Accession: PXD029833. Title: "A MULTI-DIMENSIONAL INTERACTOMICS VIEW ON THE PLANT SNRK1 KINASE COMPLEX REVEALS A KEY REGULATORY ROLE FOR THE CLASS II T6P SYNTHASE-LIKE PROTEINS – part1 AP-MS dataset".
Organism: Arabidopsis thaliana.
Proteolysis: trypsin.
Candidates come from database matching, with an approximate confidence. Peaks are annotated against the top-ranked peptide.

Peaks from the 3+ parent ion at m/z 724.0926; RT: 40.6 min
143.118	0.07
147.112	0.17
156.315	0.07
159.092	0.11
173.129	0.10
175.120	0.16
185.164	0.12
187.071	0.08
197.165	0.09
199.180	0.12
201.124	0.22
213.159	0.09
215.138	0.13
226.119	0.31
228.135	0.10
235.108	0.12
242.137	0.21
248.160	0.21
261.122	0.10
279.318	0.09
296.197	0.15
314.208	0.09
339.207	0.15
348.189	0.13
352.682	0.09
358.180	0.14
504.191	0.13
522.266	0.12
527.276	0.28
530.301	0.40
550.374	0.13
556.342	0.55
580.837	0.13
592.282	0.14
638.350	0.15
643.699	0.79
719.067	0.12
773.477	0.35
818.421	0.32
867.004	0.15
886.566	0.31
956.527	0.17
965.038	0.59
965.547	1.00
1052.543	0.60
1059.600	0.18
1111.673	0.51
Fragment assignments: y1 = 147.112 | y2 = 248.160 | b9^2+ = 530.301 | y10^2+ = 556.342 | int. PQIAVE = 638.350 | y17^3+ = 643.699 | y7 = 773.477 | y8 = 886.566 | y17-NH3^2+ = 956.527 | y17^2+ = 965.038 | y17^2+ 13C = 965.547 | b9 = 1059.600 | y10 = 1111.673
Top candidate: KLPQLVEHNPQIAVEILTK
Conf.: fairly confident, 90%
Modified residues: none
Formula: C99H168N26O28
Intensity explained: 51%
Backbone bonds with an ion: 6 of 18
Observed mass: 2169.256 Da
Residues the ladder does not order: K1-L2, P3-N9, P10-Q11, A13-L17